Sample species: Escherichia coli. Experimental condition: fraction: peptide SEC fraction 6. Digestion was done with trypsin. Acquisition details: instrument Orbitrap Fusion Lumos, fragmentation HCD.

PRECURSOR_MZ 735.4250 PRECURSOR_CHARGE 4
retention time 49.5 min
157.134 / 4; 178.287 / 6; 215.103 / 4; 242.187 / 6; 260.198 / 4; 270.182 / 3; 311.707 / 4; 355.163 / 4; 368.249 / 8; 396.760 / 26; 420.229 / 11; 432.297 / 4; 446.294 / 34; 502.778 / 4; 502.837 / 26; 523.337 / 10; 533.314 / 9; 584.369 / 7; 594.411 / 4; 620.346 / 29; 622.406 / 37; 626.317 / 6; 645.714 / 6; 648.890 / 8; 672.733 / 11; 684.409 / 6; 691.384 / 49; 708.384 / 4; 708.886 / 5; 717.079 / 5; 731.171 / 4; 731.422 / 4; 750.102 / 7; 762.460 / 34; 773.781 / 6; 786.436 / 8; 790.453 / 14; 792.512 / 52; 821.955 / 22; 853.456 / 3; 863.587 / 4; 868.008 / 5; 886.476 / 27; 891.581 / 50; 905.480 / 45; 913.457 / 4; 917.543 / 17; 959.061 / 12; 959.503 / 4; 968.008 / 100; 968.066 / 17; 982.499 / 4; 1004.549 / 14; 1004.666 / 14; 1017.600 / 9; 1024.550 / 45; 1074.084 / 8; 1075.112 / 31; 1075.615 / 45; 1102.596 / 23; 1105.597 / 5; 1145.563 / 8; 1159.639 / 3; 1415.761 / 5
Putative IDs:
- RVPLGVIGVIYEARPNVTVDVASLC(+57.02)LK - confident, 99%
Elemental formula: C132H224N36O37S
Monoisotopic mass: 2937.6474 Da
Mass error: +8.0 ppm
Explained intensity: 95%
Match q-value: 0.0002
Taxon: Escherichia coli
Observed mass: 2937.671 Da
Interpreted peaks: 215.10 internal VD, 242.19 y2-H2O, 260.20 y2, 270.18 internal LGV, 311.71 b6(2+), 368.25 b7(2+), 396.76 b8(2+), 420.23 y3, 446.29 b9(2+), 502.78 y9(2+), 502.84 b10(2+), 523.34 b5, 533.31 y4, 584.37 b11(2+), 594.41 a6, 620.35 y5, 622.41 b6, 626.32 internal PNVTVD, 645.71 b18(3+), 648.89 b12(2+), 684.41 b13(2+), 691.38 y6, 708.38 y13(2+), 708.89 y13(2+) iso1, 717.08 b20(3+), 731.17 precursor-NH3(4+), 731.42 precursor-NH3(4+) iso1, 750.10 b21(3+), 762.46 b14(2+), 773.78 b22(3+), 786.44 y14(2+), 790.45 y7, 792.51 b8, 821.96 y15(2+), 863.59 a9, 868.01 b16(2+), 886.48 y16(2+), 891.58 b9, 905.48 y8, 917.54 b17(2+), 959.06 b18-H2O(2+), 959.50 y17-NH3(2+), 968.01 y17(2+), 968.07 b18(2+), 1004.55 y9, 1004.67 b10, 1017.60 b19(2+), 1024.55 y18(2+), 1074.08 y19(2+), 1075.11 b20(2+), 1075.62 b20(2+) iso1, 1102.60 y20(2+), 1105.60 y10, 1415.76 y13